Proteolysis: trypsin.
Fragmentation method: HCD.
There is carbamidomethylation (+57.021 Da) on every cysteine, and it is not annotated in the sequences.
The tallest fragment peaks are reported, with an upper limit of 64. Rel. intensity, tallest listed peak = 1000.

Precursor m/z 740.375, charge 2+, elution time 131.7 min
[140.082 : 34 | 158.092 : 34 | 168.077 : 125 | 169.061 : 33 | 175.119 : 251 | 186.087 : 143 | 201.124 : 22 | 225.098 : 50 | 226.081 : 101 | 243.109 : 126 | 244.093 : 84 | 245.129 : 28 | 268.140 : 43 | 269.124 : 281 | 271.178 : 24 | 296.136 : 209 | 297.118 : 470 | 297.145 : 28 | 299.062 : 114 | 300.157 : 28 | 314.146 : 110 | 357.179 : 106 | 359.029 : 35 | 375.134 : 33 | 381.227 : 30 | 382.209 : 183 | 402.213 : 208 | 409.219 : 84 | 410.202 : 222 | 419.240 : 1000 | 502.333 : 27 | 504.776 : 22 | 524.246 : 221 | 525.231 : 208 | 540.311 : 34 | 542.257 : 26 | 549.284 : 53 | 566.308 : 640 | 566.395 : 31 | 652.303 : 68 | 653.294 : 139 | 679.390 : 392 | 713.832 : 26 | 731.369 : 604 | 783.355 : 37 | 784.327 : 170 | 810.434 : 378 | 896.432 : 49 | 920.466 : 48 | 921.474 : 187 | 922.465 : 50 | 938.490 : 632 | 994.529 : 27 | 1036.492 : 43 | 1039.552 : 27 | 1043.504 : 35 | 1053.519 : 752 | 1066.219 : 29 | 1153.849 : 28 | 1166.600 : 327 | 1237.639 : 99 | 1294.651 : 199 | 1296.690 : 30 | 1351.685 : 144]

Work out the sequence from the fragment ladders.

The precursor's neutral mass is 1478.735 Da, given m/z 740.375 and charge 2+.

We read the y series from the C-terminus, starting from water plus a proton (19.018):
y1 175.119: +156.101 = R
y3 419.240: +244.121 = tentatively F + P, or L/I + M, order unknown
y4 566.308: +147.068 = F
y5 679.390: +113.082 = L/I
y6 810.434: +131.044 = M
y7 938.490: +128.056 = Q
y8 1053.519: +115.029 = D
y9 1166.600: +113.081 = L/I
y10 1237.639: +71.039 = A
y11 1294.651: +57.012 = G
y12 1351.685: +57.034 = G
The gap from the last y ion to the whole peptide (MH+) is 128.06, which corresponds to Q

b ladder from the N-terminus, baseline proton = 1.007:
b2 186.087: +185.080 = tentatively A + N, or G + Q, order unknown
b3 243.109: +57.022 = G
b4 314.146: +71.037 = A
b6 542.257: +228.111 = tentatively D + L/I, or E + V, or M + P, order unknown

From these steps alone: QGGALDQMLF[244.121 Da]R. Mass does not tell L from I, so L stands for either.

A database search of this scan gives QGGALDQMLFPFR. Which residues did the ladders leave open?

The gap of 244.121 is PF, calculated 244.121.
Total: 1478.734 Da calculated, 1478.735 Da from the precursor.

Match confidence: near certain, 99%
Labelled peaks: 175.119 [y1], 419.240 [y3], 566.308 [y4], 679.390 [y5], 810.434 [y6], 938.490 [y7], 1053.519 [y8], 1166.600 [y9], 1237.639 [y10], 1294.651 [y11], 1351.685 [y12], 186.087 [b2], 243.109 [b3], 314.146 [b4], 542.257 [b6], 402.213 [y3-NH3], 549.284 [y4-NH3], 921.474 [y7-NH3], 1036.492 [y8-NH3], 168.077 [b2-H2O], 169.061 [b2-NH3], 225.098 [b3-H2O], 226.081 [b3-NH3], 296.136 [b4-H2O], 297.118 [b4-NH3], 409.219 [b5-H2O], 410.202 [b5-NH3], 524.246 [b6-H2O], 525.231 [b6-NH3], 652.303 [b7-H2O], 653.294 [b7-NH3], 784.327 [b8-NH3], 896.432 [b9-H2O], 1043.504 [b10-H2O], 158.092 [a2], 731.369 [precursor-H2O++], 244.093 [int DQ], 245.129 [int FP], 300.157 [int ALD], 357.179 [int LDQ], 375.134 [int DQM]